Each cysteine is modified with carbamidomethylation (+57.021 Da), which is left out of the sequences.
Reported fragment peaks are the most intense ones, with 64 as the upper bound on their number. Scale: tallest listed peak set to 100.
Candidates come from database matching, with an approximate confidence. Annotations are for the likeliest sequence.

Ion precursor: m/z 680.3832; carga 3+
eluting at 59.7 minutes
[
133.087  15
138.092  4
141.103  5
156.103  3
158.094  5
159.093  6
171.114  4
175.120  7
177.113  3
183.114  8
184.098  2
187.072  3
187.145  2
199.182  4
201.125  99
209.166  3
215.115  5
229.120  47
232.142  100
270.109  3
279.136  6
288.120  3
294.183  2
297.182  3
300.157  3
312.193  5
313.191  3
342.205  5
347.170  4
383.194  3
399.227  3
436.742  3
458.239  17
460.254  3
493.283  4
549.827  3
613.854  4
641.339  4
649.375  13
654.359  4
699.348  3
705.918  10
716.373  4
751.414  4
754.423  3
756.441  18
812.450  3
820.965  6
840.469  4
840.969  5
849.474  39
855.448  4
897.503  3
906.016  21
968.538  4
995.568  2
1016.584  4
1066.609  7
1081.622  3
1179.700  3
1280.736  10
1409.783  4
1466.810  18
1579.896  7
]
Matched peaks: 175.120 y1 +R; 232.142 y2 +G; 347.170 y3 +D; 460.254 y4 +I; 716.373 y6 +QQ; 436.742 y7^2+ +R; 493.283 y8^2+ +I; 549.827 y9^2+ +L; 613.854 y10^2+ +Q; 649.375 y11^2+ +A; 705.918 y12^2+ +L; 756.441 y13^2+ +T; 820.965 y14^2+ +E; 849.474 y15^2+ +G; 906.016 y16^2+ +L; 229.120 b2 +DL; 342.205 b3 +L; 399.227 b4 +G; 1579.896 b14; 158.094 y1-17; 215.115 y2-17; 699.348 y6-17; 855.448 y7-17; 968.538 y8-17; 1081.622 y9-17; 812.450 y14-17^2+; 840.469 y15-18^2+; 840.969 y15-17^2+; 897.503 y16-17^2+; 201.125 a2; 171.114 int LG; 187.072 int GE; 270.109 int GET-18; 288.120 int GET; 300.157 int LGE; 313.191 int LAQ
Top hit: DLLGETLAQLIRQQIDGR, probability 0.99
Formula: C87H151N27O29
Explained intensity: 75%
Bond coverage: 15 of 17
Protein's organism: Homo sapiens
Residues whose order the peaks leave open: D1-L2

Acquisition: Sample source (organism): Homo sapiens. Digest: trypsin. For these spectra the fragmentation method was HCD.